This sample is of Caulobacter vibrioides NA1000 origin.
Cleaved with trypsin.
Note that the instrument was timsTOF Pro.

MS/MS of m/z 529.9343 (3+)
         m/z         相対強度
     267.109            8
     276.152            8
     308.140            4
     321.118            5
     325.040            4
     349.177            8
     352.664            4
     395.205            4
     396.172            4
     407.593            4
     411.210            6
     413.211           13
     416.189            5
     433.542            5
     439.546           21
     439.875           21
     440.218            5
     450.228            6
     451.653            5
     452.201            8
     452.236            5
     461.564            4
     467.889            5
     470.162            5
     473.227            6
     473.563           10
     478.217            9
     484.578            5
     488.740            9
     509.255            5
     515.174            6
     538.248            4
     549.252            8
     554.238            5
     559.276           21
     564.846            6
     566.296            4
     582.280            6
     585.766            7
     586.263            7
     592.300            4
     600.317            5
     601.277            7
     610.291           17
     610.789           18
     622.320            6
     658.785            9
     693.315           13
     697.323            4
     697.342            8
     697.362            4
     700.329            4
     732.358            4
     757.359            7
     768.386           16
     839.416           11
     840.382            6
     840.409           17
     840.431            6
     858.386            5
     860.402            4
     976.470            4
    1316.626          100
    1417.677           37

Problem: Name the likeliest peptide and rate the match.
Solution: {"GLTPGWHAAHFHEK": "99%"}

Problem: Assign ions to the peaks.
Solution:
mz,ion
276.152,y2
413.211,y3
697.342,y5
349.177,y5++
768.386,y6
839.416,y7
976.470,y8
488.740,y8++
610.291,y10++
1316.626,y11
439.546,y11+++
1417.677,y12
473.227,y12+++
395.205,y3-H2O
411.210,y7-H2O++
601.277,y10-H2O++
700.329,y12-H2O++
757.359,y13-NH3++
267.109,internal-HE
452.201,internal-GWHA
478.217,internal-PGWH
610.789,y10++ isotope